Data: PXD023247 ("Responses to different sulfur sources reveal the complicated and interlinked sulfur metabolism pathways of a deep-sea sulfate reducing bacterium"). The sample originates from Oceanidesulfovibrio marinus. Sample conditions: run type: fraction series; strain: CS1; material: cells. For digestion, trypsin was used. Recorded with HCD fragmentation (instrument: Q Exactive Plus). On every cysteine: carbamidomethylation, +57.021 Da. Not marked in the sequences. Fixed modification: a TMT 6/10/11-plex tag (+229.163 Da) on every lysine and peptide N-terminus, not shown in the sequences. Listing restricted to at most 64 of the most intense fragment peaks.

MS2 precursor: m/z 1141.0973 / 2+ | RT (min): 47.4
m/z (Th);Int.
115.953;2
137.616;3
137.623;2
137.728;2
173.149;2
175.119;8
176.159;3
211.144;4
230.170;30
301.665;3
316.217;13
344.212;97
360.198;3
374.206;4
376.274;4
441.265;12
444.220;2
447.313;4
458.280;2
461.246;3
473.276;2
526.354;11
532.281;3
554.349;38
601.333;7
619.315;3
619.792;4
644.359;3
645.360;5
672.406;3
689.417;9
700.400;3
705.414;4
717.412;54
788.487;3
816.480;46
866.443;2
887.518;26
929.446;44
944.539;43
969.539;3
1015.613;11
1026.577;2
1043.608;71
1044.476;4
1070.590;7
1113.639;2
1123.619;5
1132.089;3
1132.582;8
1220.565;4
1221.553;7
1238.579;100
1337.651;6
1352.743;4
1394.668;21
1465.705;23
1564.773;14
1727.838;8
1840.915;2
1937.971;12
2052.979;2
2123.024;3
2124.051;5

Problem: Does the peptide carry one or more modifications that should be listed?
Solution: Nope.

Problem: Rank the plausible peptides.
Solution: NPLYVAGVPPDYFSATGQR [99%]

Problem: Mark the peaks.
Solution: 175.12 -> y1; 360.20 -> y3; 461.25 -> y4; 532.28 -> y5; 619.32 -> y6; 929.45 -> y8; 1044.48 -> y9; 1238.58 -> y11; 619.79 -> y11^2; 1337.65 -> y12; 1394.67 -> y13; 1465.71 -> y14; 1564.77 -> y15; 1727.84 -> y16; 1840.92 -> y17; 1937.97 -> y18; 344.21 -> b1; 441.27 -> b2; 554.35 -> b3; 717.41 -> b4; 816.48 -> b5; 887.52 -> b6; 944.54 -> b7; 1043.61 -> b8; 1352.74 -> b11; 444.22 -> y4-NH3; 1220.57 -> y11-H2O; 1221.55 -> y11-NH3; 1026.58 -> b8-NH3; 316.22 -> a1; 526.35 -> a3; 689.42 -> a4; 788.49 -> a5; 1015.61 -> a8; 1132.09 -> p-H2O^2; 1132.58 -> p-NH3^2; 211.14 -> internal PL; 374.21 -> internal PLY; 473.28 -> internal PLYV; 601.33 -> internal PLYVAG; 230.17 -> intact tag

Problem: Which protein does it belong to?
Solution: 4-alpha-glucanotransferase (malQ, A0A6P1ZKN4), residues 242 to 260.

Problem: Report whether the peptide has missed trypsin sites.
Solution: No site was missed.

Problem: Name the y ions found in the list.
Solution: y1, y3, y4, y5, y6, y8, y9, y11, y12, y13, y14, y15, y16, y17 and y18.

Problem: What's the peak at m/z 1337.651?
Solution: That peak, m/z 1337.651, is y12: the last 12 residues (VPPDYFSATGQR), charge 1+.